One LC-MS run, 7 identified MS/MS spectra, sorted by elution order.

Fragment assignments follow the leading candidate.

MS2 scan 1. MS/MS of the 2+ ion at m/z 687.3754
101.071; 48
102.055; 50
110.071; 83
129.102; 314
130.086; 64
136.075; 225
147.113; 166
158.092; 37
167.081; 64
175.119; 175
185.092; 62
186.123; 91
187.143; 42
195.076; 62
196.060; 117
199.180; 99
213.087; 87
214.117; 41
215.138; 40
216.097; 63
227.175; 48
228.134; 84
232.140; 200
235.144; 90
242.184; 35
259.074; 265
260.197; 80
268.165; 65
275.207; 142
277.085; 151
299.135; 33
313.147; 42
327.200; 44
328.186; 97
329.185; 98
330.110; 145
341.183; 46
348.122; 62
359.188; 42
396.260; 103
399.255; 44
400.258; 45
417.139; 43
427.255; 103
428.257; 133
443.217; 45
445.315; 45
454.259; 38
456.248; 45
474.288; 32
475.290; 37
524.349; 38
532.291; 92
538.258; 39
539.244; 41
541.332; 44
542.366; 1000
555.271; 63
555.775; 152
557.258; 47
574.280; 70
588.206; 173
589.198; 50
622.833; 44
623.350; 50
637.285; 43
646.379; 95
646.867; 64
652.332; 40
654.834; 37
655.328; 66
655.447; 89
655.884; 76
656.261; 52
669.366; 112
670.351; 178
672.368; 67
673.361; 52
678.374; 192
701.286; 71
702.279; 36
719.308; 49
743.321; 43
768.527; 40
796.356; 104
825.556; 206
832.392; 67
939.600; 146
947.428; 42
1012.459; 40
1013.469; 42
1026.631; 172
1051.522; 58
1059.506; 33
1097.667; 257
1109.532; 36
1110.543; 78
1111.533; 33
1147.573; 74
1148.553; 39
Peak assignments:
y1 +K	147.113
y2 +K	275.207
y4 +GI	445.315
y5 +P	542.366
y6 +I	655.447
y7 +L	768.527
y8 +G	825.556
y9 +N	939.600
y10 +S	1026.631
y11 +A	1097.667
b2 +EM[+15.9949]	277.085
b3 +A	348.122
b7	719.308
b8 +I	832.392
y1-H2O	129.102
y1-NH3	130.086
b2-CH4SO	213.087
b2-H2O	259.074
b3-H2O	330.110
b4-H2O	417.139
b6-H2O	588.206
b6-NH3	589.198
b7-H2O	701.286
b7-NH3	702.279
a1	102.055
p-H2O²⁺	678.374
int. LI-CO	199.180
int. LI	227.175
int. IK	242.184
int. IPG	268.165
int. PGIK	396.260
Putative peptide: EM[+15.9949]ASNGLIPGIKK (confidence 99%)
Theoretical neutral mass: 1372.7384 Da

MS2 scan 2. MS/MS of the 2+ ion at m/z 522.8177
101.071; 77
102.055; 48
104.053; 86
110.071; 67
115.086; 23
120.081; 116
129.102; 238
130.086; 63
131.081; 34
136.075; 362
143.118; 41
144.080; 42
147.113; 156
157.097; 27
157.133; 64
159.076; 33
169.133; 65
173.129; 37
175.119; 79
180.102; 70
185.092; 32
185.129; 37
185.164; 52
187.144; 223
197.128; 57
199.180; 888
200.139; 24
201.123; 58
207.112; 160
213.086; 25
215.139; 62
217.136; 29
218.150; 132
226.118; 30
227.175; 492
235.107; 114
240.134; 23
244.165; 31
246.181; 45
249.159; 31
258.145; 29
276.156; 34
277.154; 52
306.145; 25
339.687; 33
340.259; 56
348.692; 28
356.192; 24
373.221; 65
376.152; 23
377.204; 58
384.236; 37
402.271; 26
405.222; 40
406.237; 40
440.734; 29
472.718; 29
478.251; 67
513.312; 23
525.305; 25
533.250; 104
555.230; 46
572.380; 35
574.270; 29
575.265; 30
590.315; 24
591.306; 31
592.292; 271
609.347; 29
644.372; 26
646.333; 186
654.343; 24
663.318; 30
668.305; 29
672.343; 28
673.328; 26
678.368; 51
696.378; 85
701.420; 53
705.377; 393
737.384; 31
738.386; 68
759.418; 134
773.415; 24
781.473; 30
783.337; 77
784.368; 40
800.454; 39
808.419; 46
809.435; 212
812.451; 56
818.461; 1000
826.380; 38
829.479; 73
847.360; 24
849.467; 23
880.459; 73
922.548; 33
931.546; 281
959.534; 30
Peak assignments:
y1 +K	147.113
y2 +E	276.156
y3 +T	377.204
y4 +T	478.251
y5 +N	592.292
y6 +I	705.377
y7 +L	818.461
y8 +L	931.546
b2 +IL	227.175
b3 +L	340.259
y1-H2O	129.102
y1-NH3	130.086
y2-H2O	258.145
y5-NH3	575.265
y7-H2O	800.454
a2	199.180
imm E	102.055
Putative peptide: ILLINTTEK (confidence 99%)
Theoretical neutral mass: 1043.6227 Da
Probable co-eluting peptide: NRIPQSLILC[+57.0215]PTR/3 at m/z 523.29, with y1 175.119, y3 373.221, b3 384.236, y4 533.250, b5 609.347, y5 646.333, b6 696.378, y6 759.418, b8 922.548, y8 959.534

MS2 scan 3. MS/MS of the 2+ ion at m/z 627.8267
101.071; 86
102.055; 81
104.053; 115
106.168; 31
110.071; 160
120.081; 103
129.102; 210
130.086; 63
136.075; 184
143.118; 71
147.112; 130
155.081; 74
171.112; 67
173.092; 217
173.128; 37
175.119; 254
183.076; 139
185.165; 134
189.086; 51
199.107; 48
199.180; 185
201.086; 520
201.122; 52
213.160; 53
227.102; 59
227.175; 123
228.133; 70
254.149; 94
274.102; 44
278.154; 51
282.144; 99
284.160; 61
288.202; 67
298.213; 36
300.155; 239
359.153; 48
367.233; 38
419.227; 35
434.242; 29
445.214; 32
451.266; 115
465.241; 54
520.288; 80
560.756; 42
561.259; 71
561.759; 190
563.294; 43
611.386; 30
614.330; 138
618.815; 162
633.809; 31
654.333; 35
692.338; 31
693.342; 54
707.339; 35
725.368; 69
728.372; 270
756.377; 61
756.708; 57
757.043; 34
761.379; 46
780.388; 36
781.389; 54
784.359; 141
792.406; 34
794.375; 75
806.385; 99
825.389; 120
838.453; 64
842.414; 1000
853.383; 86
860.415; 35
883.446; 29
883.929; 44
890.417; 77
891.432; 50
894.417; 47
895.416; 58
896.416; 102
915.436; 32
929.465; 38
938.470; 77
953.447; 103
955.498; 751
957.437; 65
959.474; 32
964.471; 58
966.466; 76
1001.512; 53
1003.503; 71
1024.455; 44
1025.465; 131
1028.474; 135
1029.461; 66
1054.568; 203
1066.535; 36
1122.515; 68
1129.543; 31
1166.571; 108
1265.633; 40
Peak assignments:
y1 +R	175.119
y2 +I	288.202
y3 +Y	451.266
y4 +Y	614.330
y5 +N	728.372
y6 +N	842.414
y7 +I	955.498
y8 +V	1054.568
b2 +EA	201.086
b3 +V	300.155
y3-NH3	434.242
y6-NH3	825.389
y7-NH3	938.470
b2-H2O	183.076
b3-H2O	282.144
a1	102.055
a2	173.092
int. VI-CO	185.165
int. VI	213.160
int. IN	228.133
imm Y	136.075
Putative peptide: EAVINNYYIR (confidence 99%)
Theoretical neutral mass: 1253.6404 Da
Probable co-eluting peptide: IGDTVEVYIENQEDKK/3 at m/z 627.31, with y1 147.112, b2 171.112, y6 761.379, y7 890.417, y8 1003.503, y9 1166.571, y10 1265.633

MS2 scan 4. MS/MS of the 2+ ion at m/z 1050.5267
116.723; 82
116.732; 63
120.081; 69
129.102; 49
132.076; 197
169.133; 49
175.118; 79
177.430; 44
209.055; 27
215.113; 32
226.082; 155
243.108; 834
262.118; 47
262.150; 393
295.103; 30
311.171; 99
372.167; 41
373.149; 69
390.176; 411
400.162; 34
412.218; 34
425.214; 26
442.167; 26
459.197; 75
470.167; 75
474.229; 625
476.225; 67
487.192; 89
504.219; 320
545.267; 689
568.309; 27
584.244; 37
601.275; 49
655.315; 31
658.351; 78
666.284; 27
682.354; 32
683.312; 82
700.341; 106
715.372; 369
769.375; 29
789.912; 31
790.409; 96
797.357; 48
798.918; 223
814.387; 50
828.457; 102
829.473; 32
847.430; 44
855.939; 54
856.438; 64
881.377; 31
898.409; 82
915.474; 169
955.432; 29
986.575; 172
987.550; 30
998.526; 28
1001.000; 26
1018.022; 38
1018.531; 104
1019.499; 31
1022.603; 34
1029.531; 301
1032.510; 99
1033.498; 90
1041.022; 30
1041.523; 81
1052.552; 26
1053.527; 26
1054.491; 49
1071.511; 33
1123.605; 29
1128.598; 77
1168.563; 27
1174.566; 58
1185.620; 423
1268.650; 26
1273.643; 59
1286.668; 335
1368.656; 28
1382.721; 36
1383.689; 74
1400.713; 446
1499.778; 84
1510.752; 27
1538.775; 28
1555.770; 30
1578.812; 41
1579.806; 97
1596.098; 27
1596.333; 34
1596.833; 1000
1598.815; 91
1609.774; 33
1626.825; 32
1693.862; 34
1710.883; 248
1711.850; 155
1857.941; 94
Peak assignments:
y1 +R	175.118
y2 +S	262.150
y4 +PD	474.229
y5 +A	545.267
y6 +I	658.351
y7 +G	715.372
y8 +L	828.457
y10 +NS	1029.531
y11 +V	1128.598
y12 +G	1185.620
y13 +T	1286.668
y14 +N	1400.713
y15 +V	1499.778
y16 +P	1596.833
y16²⁺	798.918
y17 +N	1710.883
y17²⁺	855.939
y18 +F	1857.941
b2 +NQ	243.108
b3 +F	390.176
b4 +N	504.219
b5 +P	601.275
b6 +V	700.341
b7 +N	814.387
b10 +TGV	1071.511
b15	1555.770
b16 +A	1626.825
y13-H2O	1268.650
y14-NH3	1383.689
y16-H2O	1578.812
y16-NH3	1579.806
y16-H2O²⁺	789.912
y16-NH3²⁺	790.409
y17-NH3²⁺	847.430
b2-NH3	226.082
b3-H2O	372.167
b3-NH3	373.149
b4-NH3	487.192
b5-NH3	584.244
b6-NH3	683.312
b7-NH3	797.357
b8-NH3	898.409
b9-NH3	955.432
b10-NH3	1054.491
b13-NH3	1368.656
a2	215.113
a4	476.225
a16	1598.815
p-H2O²⁺	1041.523
int. FN	262.118
int. NPV	311.171
int. PVNT	412.218
int. NPVN	425.214
int. PVNTGV	568.309
imm F	120.081
y17²⁺+i	856.438
Putative peptide: NQFNPVNTGVNSLGIAPDSR (confidence 99%)
Theoretical neutral mass: 2099.0396 Da

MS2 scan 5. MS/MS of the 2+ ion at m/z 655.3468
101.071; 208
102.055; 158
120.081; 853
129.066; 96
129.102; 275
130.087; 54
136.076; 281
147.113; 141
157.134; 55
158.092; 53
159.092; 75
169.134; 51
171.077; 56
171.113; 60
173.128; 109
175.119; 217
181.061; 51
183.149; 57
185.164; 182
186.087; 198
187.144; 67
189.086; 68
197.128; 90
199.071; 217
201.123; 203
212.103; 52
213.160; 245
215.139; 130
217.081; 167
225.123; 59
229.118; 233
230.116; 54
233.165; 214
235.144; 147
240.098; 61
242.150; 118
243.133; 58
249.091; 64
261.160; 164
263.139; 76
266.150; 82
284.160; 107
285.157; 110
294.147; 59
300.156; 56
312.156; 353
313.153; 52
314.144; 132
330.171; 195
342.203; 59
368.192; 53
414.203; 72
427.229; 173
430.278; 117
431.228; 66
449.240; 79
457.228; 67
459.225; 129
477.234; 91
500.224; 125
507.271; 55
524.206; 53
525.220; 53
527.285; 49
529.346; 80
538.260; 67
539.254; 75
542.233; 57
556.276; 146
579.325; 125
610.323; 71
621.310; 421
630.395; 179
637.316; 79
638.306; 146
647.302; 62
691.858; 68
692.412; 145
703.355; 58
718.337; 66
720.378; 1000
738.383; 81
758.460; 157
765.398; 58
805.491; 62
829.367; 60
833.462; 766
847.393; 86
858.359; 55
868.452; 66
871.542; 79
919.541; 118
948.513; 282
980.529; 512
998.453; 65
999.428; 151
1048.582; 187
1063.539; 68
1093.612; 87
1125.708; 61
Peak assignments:
y1 +R	175.119
y4 +NFA	507.271
y5 +N	621.310
y6 +V	720.378
y7 +I	833.462
y8 +F	980.529
y9 +L	1093.612
b2 +ES	217.081
b4 +LF	477.234
y1-NH3	158.092
y6-NH3	703.355
b2-H2O	199.071
b3-H2O	312.156
b4-H2O	459.225
a1	102.055
a2	189.086
a4	449.240
imm F	120.081
Putative peptide: ESLFIVNNFAR (confidence 99%)
Theoretical neutral mass: 1308.6826 Da

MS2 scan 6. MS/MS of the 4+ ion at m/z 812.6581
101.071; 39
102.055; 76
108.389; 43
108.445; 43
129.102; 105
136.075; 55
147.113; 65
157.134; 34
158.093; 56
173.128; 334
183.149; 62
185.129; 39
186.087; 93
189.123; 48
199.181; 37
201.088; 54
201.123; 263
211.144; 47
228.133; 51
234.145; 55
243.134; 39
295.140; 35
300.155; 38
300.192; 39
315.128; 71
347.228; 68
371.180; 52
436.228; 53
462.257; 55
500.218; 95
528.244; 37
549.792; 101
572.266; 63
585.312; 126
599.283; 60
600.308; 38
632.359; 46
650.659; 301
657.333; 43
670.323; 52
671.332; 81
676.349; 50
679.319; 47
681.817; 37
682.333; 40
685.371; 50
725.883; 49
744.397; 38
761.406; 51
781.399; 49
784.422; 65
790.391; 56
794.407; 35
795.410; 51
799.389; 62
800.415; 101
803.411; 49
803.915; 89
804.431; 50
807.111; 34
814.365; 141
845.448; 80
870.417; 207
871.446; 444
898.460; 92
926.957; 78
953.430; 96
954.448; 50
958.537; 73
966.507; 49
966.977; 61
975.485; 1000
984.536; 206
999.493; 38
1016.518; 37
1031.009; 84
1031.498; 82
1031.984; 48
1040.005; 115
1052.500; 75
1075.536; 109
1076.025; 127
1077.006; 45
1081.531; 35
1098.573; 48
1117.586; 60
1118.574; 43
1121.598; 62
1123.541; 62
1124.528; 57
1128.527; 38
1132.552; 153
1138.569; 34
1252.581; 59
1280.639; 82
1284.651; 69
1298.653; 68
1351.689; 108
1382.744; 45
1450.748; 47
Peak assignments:
y1 +K	147.113
y2 +S	234.145
y3 +L	347.228
y4 +D	462.257
y6 +GI	632.359
y7 +E	761.406
y10 +NNK	1117.586
y11 +Y	1280.639
y12 +A	1351.689
y12²⁺	676.349
y13 +V	1450.748
y13²⁺	725.883
y14²⁺ +E	790.391
y15²⁺ +C[+57.0215]	870.417
y16²⁺ +L	926.957
y17²⁺ +P	975.485
y17³⁺	650.659
y18²⁺ +E	1040.005
y19²⁺ +A	1075.536
y20²⁺ +N	1132.552
y28³⁺	1016.518
b2 +SL	201.123
b3 +V	300.192
b8	800.415
b9 +A	871.446
b9²⁺	436.228
b10 +I	984.536
b11 +N	1098.573
b11²⁺	549.792
b12²⁺ +A	585.312
b13 +E	1298.653
y1-H2O	129.102
y14-H2O²⁺	781.399
y17-NH3²⁺	966.977
y18-H2O²⁺	1031.009
y18-NH3²⁺	1031.498
y20-H2O²⁺	1123.541
a2	173.128
int. AI-CO	157.134
int. NA-CO	158.093
int. PL-CO	183.149
int. AI	185.129
int. NA	186.087
int. AE	201.088
int. PL	211.144
int. IN	228.133
int. DAI	300.155
int. NAE	315.128
int. EPLC[+57.0215]	500.218
int. PLC[+57.0215]EV	599.283
int. PLC[+57.0215]EVA	670.323
imm E	102.055
imm Y	136.075
Putative peptide: SLVGKAEDAINAEPLC[+57.0215]EVAYNNKEGIDLSK (confidence 99%)
Theoretical neutral mass: 3246.6078 Da

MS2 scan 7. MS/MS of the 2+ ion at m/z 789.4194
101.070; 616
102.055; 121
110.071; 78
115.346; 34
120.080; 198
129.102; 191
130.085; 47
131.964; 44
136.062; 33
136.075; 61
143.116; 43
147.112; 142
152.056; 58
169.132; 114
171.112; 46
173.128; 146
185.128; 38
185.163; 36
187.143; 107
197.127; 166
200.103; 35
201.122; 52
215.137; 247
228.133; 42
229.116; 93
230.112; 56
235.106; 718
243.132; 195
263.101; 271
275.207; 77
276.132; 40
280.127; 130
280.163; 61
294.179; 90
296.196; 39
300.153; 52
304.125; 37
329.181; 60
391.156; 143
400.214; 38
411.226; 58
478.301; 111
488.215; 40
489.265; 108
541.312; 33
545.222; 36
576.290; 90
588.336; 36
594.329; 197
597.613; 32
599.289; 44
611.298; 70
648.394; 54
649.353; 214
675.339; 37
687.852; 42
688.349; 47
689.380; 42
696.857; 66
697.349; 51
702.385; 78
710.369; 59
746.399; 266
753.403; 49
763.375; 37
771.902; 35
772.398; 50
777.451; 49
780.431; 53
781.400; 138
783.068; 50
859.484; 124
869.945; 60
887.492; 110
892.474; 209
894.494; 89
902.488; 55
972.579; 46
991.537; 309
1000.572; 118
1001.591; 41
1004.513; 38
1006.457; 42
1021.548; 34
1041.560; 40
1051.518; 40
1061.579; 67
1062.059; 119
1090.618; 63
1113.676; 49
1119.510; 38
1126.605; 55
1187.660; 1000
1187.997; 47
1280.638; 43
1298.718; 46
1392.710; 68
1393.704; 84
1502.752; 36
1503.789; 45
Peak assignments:
y1 +K	147.112
y2 +F	294.179
y4 +AL	478.301
y6 +AV	648.394
y7 +E	777.451
y8 +D	892.474
y9 +V	991.537
y10 +V	1090.618
y11 +P	1187.660
y11²⁺	594.329
b2 +DF	263.101
b3 +Q	391.156
b4 +P	488.215
y1-H2O	129.102
y1-NH3	130.085
y12-NH3	1298.718
y12-H2O²⁺	649.353
a2	235.106
int. PVV	296.196
int. EAV	300.153
int. PVVDEA	611.298
imm Q	101.070
imm E	102.055
imm F	120.080
Putative peptide: DFQPVVDEAVALFK (confidence 90%)
Theoretical neutral mass: 1576.8137 Da

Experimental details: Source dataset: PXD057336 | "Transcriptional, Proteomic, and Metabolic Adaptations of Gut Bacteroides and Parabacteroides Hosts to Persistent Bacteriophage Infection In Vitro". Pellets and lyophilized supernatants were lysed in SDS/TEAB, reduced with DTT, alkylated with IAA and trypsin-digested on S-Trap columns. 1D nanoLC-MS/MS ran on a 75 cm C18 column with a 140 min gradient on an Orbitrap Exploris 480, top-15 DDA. The digest was prepared with trypsin. Note that the data were acquired on Orbitrap Exploris 480 with HCD fragmentation.